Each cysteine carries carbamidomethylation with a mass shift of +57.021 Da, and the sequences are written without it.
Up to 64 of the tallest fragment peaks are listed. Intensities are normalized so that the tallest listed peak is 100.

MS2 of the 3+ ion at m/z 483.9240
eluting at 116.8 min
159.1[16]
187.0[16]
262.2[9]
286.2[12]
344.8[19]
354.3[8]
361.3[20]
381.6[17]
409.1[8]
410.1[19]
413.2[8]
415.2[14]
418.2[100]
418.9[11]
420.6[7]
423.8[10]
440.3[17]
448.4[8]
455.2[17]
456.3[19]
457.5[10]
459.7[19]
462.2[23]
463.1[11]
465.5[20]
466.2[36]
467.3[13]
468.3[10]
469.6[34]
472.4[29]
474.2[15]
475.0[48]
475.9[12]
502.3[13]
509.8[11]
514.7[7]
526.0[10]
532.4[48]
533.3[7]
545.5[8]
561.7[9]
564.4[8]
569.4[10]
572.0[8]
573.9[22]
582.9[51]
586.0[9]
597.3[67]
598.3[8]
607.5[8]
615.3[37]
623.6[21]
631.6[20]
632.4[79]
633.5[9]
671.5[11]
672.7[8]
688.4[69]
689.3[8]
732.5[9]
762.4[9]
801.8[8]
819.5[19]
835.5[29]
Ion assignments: y2 262.2, y3 361.3, y4 532.4, y6 688.4, y6^2 344.8, y7 835.5, y7^2 418.2, y8^2 475.0, y10^2 582.9, y11^2 632.4, b3 286.2, b4 415.2, b5 502.3, b6 615.3, b7 762.4, b8 819.5, b9^2 459.7, b10^2 545.5, y6-NH3 671.5, b11-H2O^2 586.0, y4 M+1 533.3, y6 M+1 689.3
Proposed peptide: DAVESIFGVK[+43.0058]VDK (90%)
Mods: carbamylation on K10 | Chemical formula: C64H104N16O22 | Calculated mass: 1448.7511 Da | Precursor mass error: -0.6 ppm | Intensity explained: 50% | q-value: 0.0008 | Protein's organism: Bacillus subtilis

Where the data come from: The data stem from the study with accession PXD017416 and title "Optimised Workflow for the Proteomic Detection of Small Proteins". Sample organism: Bacillus subtilis subsp. subtilis str. 168. Digestion protease: trypsin. Fragmentation by CID. Expect fragment mass errors of up to 0.5 m/z.